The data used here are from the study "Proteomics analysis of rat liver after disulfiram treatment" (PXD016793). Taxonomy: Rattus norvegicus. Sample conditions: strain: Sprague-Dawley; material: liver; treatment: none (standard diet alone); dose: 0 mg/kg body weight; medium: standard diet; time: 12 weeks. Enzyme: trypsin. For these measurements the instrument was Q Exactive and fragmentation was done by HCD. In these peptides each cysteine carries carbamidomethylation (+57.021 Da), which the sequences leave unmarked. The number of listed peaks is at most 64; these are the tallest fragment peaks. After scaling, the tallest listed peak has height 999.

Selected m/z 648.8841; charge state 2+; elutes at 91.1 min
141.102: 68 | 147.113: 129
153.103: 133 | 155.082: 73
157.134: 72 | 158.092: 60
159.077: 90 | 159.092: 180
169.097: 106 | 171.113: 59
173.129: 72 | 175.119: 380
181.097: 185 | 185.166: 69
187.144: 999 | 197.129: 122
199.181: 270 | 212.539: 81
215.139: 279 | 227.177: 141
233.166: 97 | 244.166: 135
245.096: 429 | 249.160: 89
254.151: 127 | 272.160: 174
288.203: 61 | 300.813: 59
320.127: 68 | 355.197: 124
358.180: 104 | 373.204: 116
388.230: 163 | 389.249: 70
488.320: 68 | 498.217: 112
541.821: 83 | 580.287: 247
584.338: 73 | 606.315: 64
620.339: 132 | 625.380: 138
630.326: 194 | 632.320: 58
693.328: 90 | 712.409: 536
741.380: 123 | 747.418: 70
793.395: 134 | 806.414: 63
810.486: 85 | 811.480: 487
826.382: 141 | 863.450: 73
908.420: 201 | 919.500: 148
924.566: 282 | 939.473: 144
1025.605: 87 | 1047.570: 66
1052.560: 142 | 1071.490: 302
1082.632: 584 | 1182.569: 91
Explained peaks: 175.119 y1 +R | 288.203 y2 +L | 389.249 y3 +T | 488.320 y4 +V | 625.380 y5 +H | 712.409 y6 +S | 811.480 y7 +V | 924.566 y8 +L | 1025.605 y9 +T | 1082.632 y10 +G | 541.821 y10++ | 215.139 b2 +TL | 272.160 b3 +G | 373.204 b4 +T | 158.092 y1-NH3 | 197.129 b2-H2O | 254.151 b3-H2O | 355.197 b4-H2O | 187.144 a2 | 244.166 a3 | 159.077 int GT | 171.113 int LG
Candidate: TLGTLVSHVTLR [0.99]
PTMs: none
Calculated monoisotopic mass: 1295.7561 Da
Mass error: -1.9 ppm
Share of listed intensity explained: 49%
Backbone bonds with an ion: 10 of 11
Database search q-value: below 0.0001
Observed mass: 1295.754 Da
Order not shown by the fragments: T1-L2